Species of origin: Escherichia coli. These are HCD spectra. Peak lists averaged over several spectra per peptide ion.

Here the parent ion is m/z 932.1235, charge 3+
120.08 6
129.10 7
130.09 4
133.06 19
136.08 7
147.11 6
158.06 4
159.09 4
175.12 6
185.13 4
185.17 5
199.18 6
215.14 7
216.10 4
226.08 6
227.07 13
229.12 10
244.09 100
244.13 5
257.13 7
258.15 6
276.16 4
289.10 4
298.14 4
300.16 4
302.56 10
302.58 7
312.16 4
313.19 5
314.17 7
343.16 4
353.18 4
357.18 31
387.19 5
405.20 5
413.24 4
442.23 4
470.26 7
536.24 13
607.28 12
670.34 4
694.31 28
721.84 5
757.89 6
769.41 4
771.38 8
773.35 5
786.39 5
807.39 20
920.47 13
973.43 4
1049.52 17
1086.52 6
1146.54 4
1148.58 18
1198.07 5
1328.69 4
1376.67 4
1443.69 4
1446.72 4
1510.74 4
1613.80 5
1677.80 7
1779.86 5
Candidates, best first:
1. DQIIEAVAAM[Carbamidomethyl]SVM[Oxidation]DVVELISAMEEK (prob. 0.80)
2. DQIIEAVAAMSVM[Oxidation]D[Carbamidomethyl]VVELISAMEEK (prob. 0.10)
3. DQIIEAVAAM[Oxidation]SVMD[Carbamidomethyl]VVELISAMEEK (prob. 0.10)
Positional isomers that this scan does not fully resolve.
Peak identities (best match):
* 147.11 = y1
* 276.16 = y2
* 405.20 = y3
* 536.24 = y4
* 607.28 = y5
* 694.31 = y6
* 807.39 = y7
* 920.47 = y8
* 1049.52 = y9
* 1148.58 = y10
* 244.09 = b2
* 357.18 = b3
* 470.26 = b4
* 670.34 = b6
* 769.41 = b7
* 129.10 = y1-H2O
* 130.09 = y1-NH3
* 258.15 = y2-H2O
* 387.19 = y3-H2O
* 1677.80 = y15-H2O
* 226.08 = b2-H2O
* 227.07 = b2-NH3
* 216.10 = a2
* 229.12 = int VE
* 300.16 = int EAV
* 313.19 = int AVAA
* 314.17 = int IEA
* 413.24 = int IEAV